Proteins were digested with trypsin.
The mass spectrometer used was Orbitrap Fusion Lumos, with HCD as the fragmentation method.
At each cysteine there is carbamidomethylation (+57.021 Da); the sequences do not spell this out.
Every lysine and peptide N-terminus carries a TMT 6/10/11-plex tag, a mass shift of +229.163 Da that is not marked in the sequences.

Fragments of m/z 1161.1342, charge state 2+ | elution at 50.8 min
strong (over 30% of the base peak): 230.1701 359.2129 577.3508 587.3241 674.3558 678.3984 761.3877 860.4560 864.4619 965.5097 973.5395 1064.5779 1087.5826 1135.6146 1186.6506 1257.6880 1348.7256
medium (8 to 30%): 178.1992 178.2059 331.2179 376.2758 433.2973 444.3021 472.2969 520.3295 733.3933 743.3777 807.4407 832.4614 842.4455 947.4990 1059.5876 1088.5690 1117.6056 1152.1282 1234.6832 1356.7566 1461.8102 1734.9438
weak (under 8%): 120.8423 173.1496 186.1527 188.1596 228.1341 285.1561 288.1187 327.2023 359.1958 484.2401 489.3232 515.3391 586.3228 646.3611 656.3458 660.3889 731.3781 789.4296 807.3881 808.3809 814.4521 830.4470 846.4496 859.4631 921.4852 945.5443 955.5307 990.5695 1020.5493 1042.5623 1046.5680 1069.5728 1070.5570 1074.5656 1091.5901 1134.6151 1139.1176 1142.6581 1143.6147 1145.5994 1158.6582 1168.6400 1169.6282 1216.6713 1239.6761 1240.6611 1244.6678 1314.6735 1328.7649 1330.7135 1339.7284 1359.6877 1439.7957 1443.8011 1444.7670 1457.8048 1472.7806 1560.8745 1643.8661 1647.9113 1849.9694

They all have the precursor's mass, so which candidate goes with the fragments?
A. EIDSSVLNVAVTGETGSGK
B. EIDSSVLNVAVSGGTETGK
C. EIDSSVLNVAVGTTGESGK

A. For the b and y ions, the match counts are 30 for A, 24 for B and 25 for C.

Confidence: 99%
Ion assignments: 376.28: y1, 433.30: y2, 520.33: y3, 577.35: y4, 678.40: y5, 807.44: y6, 864.46: y7, 965.51: y8, 1064.58: y9, 1135.61: y10, 1234.68: y11, 1348.73: y12, 1461.81: y13, 1560.87: y14, 1647.91: y15, 1734.94: y16, 1849.97: y17, 359.21: b1, 472.30: b2, 587.32: b3, 674.36: b4, 761.39: b5, 860.46: b6, 973.54: b7, 1087.58: b8, 1186.65: b9, 1257.69: b10, 1356.76: b11, 1457.80: b12, 1643.87: b14, 660.39: y5-H2O, 789.43: y6-H2O, 846.45: y7-H2O, 947.50: y8-H2O, 1046.57: y9-H2O, 1117.61: y10-H2O, 1216.67: y11-H2O, 1330.71: y12-H2O, 1443.80: y13-H2O, 859.46: y16-NH3++, 656.35: b4-H2O, 743.38: b5-H2O, 842.45: b6-H2O, 955.53: b7-H2O, 1069.57: b8-H2O, 1070.56: b8-NH3, 1168.64: b9-H2O, 1169.63: b9-NH3, 1239.68: b10-H2O, 1240.66: b10-NH3, 1339.73: b11-NH3, 1439.80: b12-H2O, 331.22: a1, 444.30: a2, 646.36: a4, 733.39: a5, 832.46: a6, 945.54: a7, 1059.59: a8, 1158.66: a9, 1328.76: a11, 1152.13: precursor-H2O++, 228.13: LN internal, 285.16: NVA internal, 288.12: TGE internal, 327.20: VLN internal, 230.17: intact tag